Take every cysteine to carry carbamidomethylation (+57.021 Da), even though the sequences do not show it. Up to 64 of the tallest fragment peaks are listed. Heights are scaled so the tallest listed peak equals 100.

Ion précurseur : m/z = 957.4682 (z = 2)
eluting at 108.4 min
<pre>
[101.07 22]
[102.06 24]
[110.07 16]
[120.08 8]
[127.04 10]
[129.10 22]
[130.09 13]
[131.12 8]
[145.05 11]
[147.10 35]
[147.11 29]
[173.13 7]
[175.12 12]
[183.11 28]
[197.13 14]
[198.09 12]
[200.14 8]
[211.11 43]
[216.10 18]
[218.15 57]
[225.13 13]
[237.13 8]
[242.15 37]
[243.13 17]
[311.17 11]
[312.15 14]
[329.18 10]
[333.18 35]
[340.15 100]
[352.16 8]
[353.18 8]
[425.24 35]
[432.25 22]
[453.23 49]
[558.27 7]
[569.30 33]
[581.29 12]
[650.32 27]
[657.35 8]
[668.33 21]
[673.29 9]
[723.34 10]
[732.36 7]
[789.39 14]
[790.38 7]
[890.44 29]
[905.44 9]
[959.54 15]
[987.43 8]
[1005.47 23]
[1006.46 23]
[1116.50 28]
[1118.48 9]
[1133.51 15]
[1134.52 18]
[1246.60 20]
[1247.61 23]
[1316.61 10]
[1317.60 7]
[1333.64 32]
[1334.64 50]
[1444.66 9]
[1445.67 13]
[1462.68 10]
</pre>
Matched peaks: 147.11 [y(1)]; 218.15 [y(2)]; 333.18 [y(3)]; 432.25 [y(4)]; 569.30 [y(5)]; 789.39 [y(7)]; 890.44 [y(8)]; 1005.47 [y(9)]; 1133.51 [y(10)]; 1246.60 [y(11)]; 1333.64 [y(12)]; 211.11 [b(2)]; 340.15 [b(3)]; 453.23 [b(4)]; 581.29 [b(5)]; 668.33 [b(6)]; 129.10 [y(1)-H2O]; 130.09 [y(1)-NH3]; 200.14 [y(2)-H2O]; 1116.50 [y(10)-NH3]; 1316.61 [y(12)-NH3]; 1444.66 [y(13)-NH3]; 650.32 [b(6)-H2O]; 183.11 [a(2)]; 312.15 [a(3)]; 425.24 [a(4)]; 198.09 [internal QS-H2O]; 216.10 [internal QS]; 225.13 [internal EL-H2O]; 237.13 [internal HV]; 242.15 [internal LQ]; 243.13 [internal EL]; 311.17 [internal LQS-H2O]; 329.18 [internal LQS]; 352.16 [internal HVD]; 101.07 [immonium Q]; 102.06 [immonium E]; 110.07 [immonium H]; 1134.52 [y(10) isotope]; 1247.61 [y(11) isotope]; 1334.64 [y(12) isotope]; 1445.67 [y(13)-NH3 isotope]
Best candidate: [-17.0265]-QVELQSLQDTGYHVDAK
Confidence: 99%
Competing matches: none close
Modified residues: cyclisation to pyroglutamate on the N-terminus; Molecular formula: C83H128N22O30; Calculated monoisotopic mass: 1912.9167 Da; Error: +2.7 ppm; Intensity explained: 81%; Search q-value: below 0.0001; From protein: Fungal lipase-type domain-containing protein (CHLRE_09g390615v5, A0A2K3DE56); Protein's organism: Chlamydomonas reinhardtii

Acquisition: Origin (species): Chlamydomonas reinhardtii. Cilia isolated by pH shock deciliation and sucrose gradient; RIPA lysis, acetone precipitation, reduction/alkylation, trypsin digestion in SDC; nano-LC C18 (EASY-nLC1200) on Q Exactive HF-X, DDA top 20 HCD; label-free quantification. Conditions of this sample: strain: 21gr (CC-1690, mt+); genotype: wild type; material: cilia. Cleavage enzyme: trypsin. Fragmentation = HCD.